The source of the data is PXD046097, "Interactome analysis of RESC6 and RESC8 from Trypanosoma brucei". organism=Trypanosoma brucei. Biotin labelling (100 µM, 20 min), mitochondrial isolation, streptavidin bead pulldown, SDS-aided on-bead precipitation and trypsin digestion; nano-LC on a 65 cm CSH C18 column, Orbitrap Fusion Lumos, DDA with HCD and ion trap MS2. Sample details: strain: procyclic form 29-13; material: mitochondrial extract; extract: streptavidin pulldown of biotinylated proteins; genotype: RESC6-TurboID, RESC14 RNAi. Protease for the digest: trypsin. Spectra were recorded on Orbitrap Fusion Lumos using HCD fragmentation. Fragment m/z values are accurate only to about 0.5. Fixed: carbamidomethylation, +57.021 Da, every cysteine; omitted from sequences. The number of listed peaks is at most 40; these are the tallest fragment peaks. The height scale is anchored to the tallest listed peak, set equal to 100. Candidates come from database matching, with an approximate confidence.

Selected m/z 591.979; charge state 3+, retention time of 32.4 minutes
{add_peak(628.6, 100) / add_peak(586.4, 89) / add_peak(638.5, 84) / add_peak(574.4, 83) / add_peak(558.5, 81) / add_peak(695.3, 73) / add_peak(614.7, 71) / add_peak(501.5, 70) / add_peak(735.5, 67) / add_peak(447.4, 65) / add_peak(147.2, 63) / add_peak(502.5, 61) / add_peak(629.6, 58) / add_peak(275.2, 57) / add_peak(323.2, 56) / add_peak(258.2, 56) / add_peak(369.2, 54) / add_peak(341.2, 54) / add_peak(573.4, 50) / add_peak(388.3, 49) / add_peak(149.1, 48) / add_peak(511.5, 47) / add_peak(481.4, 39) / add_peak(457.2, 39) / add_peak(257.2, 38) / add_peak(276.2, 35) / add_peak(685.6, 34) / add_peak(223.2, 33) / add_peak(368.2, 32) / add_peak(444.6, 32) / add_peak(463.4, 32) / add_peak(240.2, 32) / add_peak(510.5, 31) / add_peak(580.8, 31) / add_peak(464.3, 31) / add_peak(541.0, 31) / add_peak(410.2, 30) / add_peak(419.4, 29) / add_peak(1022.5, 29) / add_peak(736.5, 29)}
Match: QGTVLCHDQPHLLQK
ID confidence: probable, 90%
Modified residues: only the fixed ones; Elemental formula: C76H124N24O23S; Calculated mass: 1772.8992 Da; Cleavages seen: 7 of 14; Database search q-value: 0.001; Precursor neutral mass: 1772.915 Da; Order not shown by the fragments: Q1-V4, L5-C6, H7-Q9, P10-H11
Labelled peaks: 147.2 (y1), 257.2 (y2-H2O), 275.2 (y2), 368.2 (b4-H2O or y6 2+), 388.3 (y3), 419.4 (b11-H2O 3+), 501.5 (y4), 558.5 (y9 2+), 586.4 (prec-H2O 3+), 638.5 (y5 or y10 2+), 695.3 (y11 2+), 735.5 (y6), 736.5 (y6 13C), 1022.5 (b9-NH3)